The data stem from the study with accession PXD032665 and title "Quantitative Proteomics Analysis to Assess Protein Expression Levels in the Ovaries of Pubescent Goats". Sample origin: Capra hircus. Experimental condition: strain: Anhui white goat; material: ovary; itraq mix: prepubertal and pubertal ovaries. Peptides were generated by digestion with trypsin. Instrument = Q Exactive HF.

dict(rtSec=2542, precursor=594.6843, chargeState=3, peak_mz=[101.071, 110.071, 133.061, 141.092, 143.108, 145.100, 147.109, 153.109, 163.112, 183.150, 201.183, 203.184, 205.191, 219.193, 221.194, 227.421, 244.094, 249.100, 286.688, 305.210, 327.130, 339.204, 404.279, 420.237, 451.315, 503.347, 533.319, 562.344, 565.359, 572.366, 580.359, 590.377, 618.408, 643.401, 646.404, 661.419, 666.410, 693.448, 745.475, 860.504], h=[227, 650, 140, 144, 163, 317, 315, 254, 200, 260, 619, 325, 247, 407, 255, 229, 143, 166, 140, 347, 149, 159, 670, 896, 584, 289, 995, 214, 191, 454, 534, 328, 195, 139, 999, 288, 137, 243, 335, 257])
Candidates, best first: {"[+304.2054]-DLIVDQTIEK[+304.2054]": "uncertain", "[+304.2054]-DLLVDQTIEK[+304.2054]": "uncertain"}
Observed mass: 1781.031 Da
What each peak is, taking the likeliest candidate: y1 = 451.32 | y2 = 580.36 | y3 = 693.45 | b1 = 420.24 | b2 = 533.32 | b3 = 646.40 | b4 = 745.48 | b5 = 860.50 | y2-H2O = 562.34 | a3 = 618.41 | imm Q = 101.07 | cleaved tag = 305.21